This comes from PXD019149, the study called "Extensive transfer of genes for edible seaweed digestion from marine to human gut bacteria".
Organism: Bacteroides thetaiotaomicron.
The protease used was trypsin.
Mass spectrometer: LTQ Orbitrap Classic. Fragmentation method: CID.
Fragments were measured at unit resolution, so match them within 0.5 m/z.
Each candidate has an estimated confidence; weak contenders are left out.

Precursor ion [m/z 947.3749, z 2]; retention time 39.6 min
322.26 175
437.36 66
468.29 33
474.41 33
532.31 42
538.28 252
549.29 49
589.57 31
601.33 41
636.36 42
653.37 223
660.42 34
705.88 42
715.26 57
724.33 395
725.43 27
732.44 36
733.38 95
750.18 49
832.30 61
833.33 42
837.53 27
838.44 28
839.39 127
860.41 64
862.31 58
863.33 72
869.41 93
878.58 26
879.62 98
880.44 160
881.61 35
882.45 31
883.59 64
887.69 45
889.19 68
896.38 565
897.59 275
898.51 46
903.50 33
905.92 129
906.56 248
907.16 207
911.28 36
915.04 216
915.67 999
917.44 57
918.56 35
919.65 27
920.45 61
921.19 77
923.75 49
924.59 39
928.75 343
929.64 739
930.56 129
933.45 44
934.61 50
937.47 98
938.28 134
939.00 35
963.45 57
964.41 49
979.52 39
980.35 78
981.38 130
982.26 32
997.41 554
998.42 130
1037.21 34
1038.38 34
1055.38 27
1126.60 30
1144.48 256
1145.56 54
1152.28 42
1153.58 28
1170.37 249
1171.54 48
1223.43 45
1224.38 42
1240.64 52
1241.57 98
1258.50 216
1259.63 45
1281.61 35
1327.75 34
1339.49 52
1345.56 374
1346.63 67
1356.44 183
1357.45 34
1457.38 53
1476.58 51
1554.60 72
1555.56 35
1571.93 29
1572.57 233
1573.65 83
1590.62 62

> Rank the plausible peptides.
VGM[Oxidation]NMSNFTGDADTDM[Oxidation]R
Probability correct: 98%

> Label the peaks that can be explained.
y2 (322.26); b5-NH3 (532.31); y4 (538.28); b5 (549.29); b6 (636.36); y5 (653.37); y6 (724.33); y6 M+1 (725.43); b7-H2O (732.44); b7-NH3 (733.38); y7 (839.39); y15 2+ or a8 (869.41); b8-NH3 (880.44); b8-NH3 M+1 (881.61); y8 (896.38); precursor-H2O 2+ (938.28); b9-NH3 (981.38); b9-NH3 M+1 (982.26); y9 (997.41); b10-NH3 (1038.38); b10 (1055.38); y10 (1144.48); y10 M+1 (1145.56); b11 (1170.37); b11 M+1 (1171.54); b12-H2O (1223.43); b12-H2O M+1 (1224.38); b12 (1241.57); y11 (1258.50); y11 M+1 (1259.63); b13-NH3 (1339.49); y12 (1345.56); y12 M+1 (1346.63); b13 (1356.44); b13 M+1 (1357.45); y13 (1476.58); b15-H2O (1554.60); b15 (1572.57); y14 (1590.62)

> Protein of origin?
Outer membrane protein beta-barrel domain-containing protein (BatF92_03890, A0A139KQF9), residues 30 to 46; the same sequence is also encoded elsewhere (other genes: 4).

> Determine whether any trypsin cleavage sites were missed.
No.

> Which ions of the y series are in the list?
y2, y4, y5, y6, y7, y8, y9, y10, y11, y12, y13 and y14.

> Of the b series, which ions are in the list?
b5, b6, b10, b11, b12, b13 and b15.